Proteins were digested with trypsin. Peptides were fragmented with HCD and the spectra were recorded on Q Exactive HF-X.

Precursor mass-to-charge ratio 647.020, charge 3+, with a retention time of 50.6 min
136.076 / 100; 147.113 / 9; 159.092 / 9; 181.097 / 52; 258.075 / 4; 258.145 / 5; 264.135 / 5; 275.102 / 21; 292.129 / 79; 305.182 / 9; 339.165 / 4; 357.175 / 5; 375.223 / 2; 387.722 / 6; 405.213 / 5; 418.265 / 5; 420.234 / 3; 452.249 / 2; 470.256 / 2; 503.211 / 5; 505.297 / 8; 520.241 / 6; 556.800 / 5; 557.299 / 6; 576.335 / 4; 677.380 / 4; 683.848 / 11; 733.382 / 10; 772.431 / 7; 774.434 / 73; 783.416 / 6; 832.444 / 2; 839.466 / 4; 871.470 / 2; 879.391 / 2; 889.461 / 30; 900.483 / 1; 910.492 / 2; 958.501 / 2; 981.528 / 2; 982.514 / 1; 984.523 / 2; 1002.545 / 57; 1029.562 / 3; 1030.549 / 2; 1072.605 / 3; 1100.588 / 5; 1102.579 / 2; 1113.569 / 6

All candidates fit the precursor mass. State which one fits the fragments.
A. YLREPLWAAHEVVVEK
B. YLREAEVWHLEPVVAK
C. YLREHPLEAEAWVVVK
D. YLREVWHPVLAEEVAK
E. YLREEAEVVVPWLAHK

The answer is A, YLREPLWAAHEVVVEK. Matching b and y ions: 13 for A, 1 for B, 2 for C, 2 for D and 1 for E.

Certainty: 0.99
Labelled peaks:
| m/z | ion |
|---|---|
| 147.11 | y1+ |
| 375.22 | y3+ |
| 839.47 | y7+ |
| 420.23 | y7++ |
| 910.49 | y8+ |
| 981.53 | y9+ |
| 772.43 | b6+ |
| 958.50 | b7+ |
| 1029.56 | b8+ |
| 1100.59 | b9+ |
| 683.85 | b11++ |
| 733.38 | b12++ |
| 832.44 | b14++ |
| 258.15 | y2-H2O+ |
| 136.08 | imm. Y |
| 159.09 | imm. W |
Likely co-fragmented peptide: YQLDPTASISAK, 2+, precursor 647.34. Ions: b2+ 292.13, y3+ 305.18, b3+ 405.21, y4+ 418.27, y5+ 505.30, b4+ 520.24, y6+ 576.34, y7+ 677.38, y8+ 774.43, y9+ 889.46, y10+ 1002.55